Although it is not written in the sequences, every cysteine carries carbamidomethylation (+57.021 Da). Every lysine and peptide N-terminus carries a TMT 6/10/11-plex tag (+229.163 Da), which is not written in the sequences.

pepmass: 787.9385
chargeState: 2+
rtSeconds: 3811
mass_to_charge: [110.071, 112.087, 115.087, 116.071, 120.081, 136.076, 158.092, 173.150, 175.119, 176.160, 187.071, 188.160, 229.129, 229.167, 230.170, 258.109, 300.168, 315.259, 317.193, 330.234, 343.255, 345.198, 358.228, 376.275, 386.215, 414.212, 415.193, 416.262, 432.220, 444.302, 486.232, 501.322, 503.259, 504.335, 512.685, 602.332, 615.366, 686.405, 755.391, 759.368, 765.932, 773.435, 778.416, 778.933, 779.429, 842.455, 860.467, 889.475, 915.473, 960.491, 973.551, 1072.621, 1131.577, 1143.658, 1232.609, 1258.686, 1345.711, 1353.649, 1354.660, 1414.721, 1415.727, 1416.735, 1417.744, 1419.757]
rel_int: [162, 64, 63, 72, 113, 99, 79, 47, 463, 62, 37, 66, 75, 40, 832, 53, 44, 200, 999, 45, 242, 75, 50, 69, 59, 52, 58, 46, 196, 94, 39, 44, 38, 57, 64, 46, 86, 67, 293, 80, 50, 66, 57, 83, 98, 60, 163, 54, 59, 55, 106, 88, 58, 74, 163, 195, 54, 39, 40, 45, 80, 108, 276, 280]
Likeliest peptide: ITGNASSIVAN[+0.9840]AAR
Certainty: 99%
Runners-up: n/a
Modifications: deamidation on N11 | Elemental formula: C63[13C]4H116N19[15N]O23 | Error: -0.1 ppm | Cleavages seen: 12 of 13 | Precursor neutral mass: 1573.862 Da
Fragment assignments: imm R-NH3 at 112.087, y1-NH3 at 158.092, y1 at 175.119, internal AN[+0.9840] at 187.071, y2-NH3 at 229.129, tag ion at 230.170, internal AN[+0.9840]A at 258.109, y3-NH3 at 300.168, a1 at 315.259, y3 at 317.193, b1 at 343.255, y4-H2O at 414.212, y4-NH3 at 415.193, y4 at 432.220, b2 at 444.302, y5-NH3 at 486.232, b3 at 501.322, y5 at 503.259, y6 at 602.332, b4 at 615.366, b5 at 686.405, b6 at 773.435, precursor-H2O++ at 778.933, precursor-NH3++ at 779.429, b7-H2O at 842.455, b7 at 860.467, y9 at 889.475, b8 at 973.551, b9 at 1072.621, y12 at 1131.577, b10 at 1143.658, b11 at 1258.686

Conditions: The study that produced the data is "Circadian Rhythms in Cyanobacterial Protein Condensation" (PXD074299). Sample organism: Synechococcus elongatus PCC 7942 = FACHB-805. Conditions of this sample: strain: PCC 7942; time: dawn; extract: insoluble pellet fraction. The enzyme used for digestion was trypsin. Precursors were fragmented using HCD; instrument: Orbitrap Fusion Lumos.